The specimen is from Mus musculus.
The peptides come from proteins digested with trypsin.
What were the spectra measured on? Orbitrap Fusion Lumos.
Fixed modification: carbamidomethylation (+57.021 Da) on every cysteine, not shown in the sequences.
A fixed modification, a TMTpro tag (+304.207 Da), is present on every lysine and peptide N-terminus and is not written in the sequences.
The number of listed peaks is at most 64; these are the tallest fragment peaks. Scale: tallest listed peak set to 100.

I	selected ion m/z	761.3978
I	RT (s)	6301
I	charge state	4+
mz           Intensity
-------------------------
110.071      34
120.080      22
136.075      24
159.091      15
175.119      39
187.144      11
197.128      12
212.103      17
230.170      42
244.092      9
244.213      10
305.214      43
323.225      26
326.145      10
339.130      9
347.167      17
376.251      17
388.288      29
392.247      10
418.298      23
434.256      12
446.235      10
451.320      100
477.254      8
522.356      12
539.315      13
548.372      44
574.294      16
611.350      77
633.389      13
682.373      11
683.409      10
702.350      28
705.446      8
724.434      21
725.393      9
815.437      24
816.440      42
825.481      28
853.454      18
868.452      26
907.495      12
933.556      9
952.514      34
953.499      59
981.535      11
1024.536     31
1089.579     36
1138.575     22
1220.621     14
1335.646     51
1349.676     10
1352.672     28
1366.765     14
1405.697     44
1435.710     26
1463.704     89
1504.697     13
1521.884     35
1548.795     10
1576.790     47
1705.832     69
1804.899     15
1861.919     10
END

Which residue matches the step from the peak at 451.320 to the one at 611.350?
The residue matching the gap of 160.030 is cysteine (C) with carbamidomethylation, residue mass 160.031.

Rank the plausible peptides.
AYWQVHMDQLEVGNELTLCK
How sure: 99%
Other contenders: none found

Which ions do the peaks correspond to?
110.071 imm(H); 136.075 imm(Y); 159.091 imm(W); 244.092 int(DQ); 305.214 tag ion; 376.251 b1; 451.320 y1; 539.315 b2; 611.350 y2; 724.434 y3; 725.393 b3; 825.481 y4; 853.454 b4; 952.514 b5; 1089.579 b6; 1220.621 b7; 1335.646 b8; 1435.710 a9; 1463.704 b9; 1548.795 a10; 1576.790 b10; 1705.832 b11; 1804.899 b12; 1861.919 b13

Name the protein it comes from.
Cathepsin D (Ctsd, P18242), residues 266 to 285 (other genes whose proteins hold it: 1).

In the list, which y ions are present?
y1, y2, y3 and y4.

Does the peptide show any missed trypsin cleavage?
Zero missed sites.